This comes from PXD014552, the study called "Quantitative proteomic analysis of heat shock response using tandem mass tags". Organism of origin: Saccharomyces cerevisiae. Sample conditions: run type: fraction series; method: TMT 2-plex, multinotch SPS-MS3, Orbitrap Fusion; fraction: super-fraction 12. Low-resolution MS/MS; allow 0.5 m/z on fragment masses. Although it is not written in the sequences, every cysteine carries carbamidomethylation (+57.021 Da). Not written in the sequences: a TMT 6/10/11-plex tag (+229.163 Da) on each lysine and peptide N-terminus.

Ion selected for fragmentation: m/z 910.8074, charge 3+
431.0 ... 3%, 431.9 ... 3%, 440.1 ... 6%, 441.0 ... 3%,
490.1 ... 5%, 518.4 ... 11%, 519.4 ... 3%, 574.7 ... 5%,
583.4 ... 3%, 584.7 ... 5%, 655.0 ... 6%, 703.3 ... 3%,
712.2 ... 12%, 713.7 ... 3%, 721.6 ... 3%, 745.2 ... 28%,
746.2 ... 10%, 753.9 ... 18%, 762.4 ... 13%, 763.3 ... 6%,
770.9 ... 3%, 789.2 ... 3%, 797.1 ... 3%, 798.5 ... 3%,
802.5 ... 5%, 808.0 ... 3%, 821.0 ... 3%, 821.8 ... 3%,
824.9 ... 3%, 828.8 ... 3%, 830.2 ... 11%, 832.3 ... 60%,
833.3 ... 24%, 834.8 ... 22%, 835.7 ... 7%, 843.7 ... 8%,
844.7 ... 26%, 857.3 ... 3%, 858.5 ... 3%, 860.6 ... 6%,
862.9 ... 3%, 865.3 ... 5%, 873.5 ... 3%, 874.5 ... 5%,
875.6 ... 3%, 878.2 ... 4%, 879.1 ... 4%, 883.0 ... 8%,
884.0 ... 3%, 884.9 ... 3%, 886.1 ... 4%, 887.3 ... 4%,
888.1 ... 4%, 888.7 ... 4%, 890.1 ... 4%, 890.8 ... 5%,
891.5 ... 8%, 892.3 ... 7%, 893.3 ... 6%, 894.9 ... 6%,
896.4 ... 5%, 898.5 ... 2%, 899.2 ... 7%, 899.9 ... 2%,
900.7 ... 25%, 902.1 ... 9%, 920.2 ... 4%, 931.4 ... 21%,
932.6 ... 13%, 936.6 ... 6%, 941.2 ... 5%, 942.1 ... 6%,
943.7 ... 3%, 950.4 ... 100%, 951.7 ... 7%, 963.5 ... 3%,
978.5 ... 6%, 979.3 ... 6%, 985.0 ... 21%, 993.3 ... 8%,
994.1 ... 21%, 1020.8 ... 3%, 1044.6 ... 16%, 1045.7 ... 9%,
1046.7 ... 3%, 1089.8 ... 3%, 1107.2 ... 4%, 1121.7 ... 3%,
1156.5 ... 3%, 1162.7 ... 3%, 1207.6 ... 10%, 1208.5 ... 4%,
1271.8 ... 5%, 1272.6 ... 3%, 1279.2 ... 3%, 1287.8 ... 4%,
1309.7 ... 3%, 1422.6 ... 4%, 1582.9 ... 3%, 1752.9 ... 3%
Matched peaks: {"y6": 745.2, "y7": 832.3, "y8": 931.4, "y9": 1044.6, "y10": 1207.6, "y15": 1752.9, "b7": 978.5, "b8++": 518.4, "b12++": 762.4, "b13++": 843.7, "b14++": 900.7, "b15++": 950.4, "b13-H2O++": 834.8, "y12++ or b11++": 712.2, "b16-NH3++ or b16-H2O++": 985.0, "y6 iso1": 746.2, "y7 iso1": 833.3, "y8 iso1": 932.6, "y9 iso1": 1045.7, "y10 iso1": 1208.5}
Call: QLLHSAVGLCNTYLVSPEQSER
ID confidence: very high
Modifications: only the fixed ones
Formula: C115[13C]4H193N32[15N]O38S
Calculated monoisotopic mass: 2729.4010 Da
Precursor mass error: -0.2 ppm
Share of listed intensity explained: 51%
Bond coverage: 7 of 21
Source protein: Bud site selection protein RAX1 (RAX1, Q08760)
Protein's organism: Saccharomyces cerevisiae
Precursor neutral mass: 2729.400 Da